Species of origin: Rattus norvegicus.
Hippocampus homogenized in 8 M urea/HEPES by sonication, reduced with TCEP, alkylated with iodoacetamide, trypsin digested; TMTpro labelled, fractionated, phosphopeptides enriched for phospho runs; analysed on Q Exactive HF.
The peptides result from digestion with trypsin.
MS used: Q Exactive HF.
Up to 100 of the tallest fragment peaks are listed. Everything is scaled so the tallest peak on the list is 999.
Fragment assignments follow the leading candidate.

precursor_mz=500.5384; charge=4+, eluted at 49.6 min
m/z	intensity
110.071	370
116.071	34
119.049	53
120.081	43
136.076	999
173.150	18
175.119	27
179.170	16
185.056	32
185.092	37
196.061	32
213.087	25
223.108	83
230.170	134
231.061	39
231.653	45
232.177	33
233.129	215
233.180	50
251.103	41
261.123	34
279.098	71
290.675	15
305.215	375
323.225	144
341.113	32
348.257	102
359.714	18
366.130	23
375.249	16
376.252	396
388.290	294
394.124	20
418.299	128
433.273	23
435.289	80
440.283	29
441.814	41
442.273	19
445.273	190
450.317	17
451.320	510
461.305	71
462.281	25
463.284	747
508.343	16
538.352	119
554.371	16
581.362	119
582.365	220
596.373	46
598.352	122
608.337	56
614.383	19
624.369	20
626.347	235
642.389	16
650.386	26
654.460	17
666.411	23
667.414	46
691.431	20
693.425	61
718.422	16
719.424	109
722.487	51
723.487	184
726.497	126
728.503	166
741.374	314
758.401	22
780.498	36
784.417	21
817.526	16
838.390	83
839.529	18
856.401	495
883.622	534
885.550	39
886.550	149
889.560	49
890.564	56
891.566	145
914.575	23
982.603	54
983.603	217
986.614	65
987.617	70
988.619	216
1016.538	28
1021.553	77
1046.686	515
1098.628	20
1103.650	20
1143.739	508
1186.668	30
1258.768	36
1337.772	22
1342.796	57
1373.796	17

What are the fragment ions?
451.32 [y1 +K(+304.21)] | 883.62 [y2 +K(+304.21)] | 1046.69 [y3 +Y] | 1143.74 [y4 +P] | 1258.77 [y5 +D] | 1373.80 [y6 +D] | 376.25 [b1 +(+304.21)-A] | 463.28 [b2 +S] | 626.35 [b3 +Y] | 741.37 [b4 +D] | 856.40 [b5 +D] | 445.27 [b2-18] | 608.34 [b3-18] | 838.39 [b5-18] | 348.26 [a1] | 435.29 [a2] | 598.35 [a3] | 185.09 [internal DP-28] | 213.09 [internal DP] | 223.11 [internal SY-28] | 231.06 [internal DD] | 233.13 [internal PY-28] | 251.10 [internal SY] | 261.12 [internal PY] | 279.10 [internal YD] | 366.13 [internal SYD] | 394.12 [internal YDD] | 596.37 [internal YK(+304.21)] | 693.43 [internal PYK(+304.21)] | 136.08 [Y immonium] | 305.22 [whole tag]

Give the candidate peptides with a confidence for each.
(+304.21)-ASYDDPYK(+304.21)K(+304.21)
Reliability: 99%

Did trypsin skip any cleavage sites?
No cut occurred after K8, so the count is 1.

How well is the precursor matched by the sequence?
The theoretical m/z is 500.5384, which gives an error of +0.1 ppm.

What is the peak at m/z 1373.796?
m/z 1373.796 is due to y6, that is, the last 6 residues (DDPYKK), charge 1+.

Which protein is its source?
RNA-binding protein 14 (Rbm14, M0R9Q1), residues 586 to 594.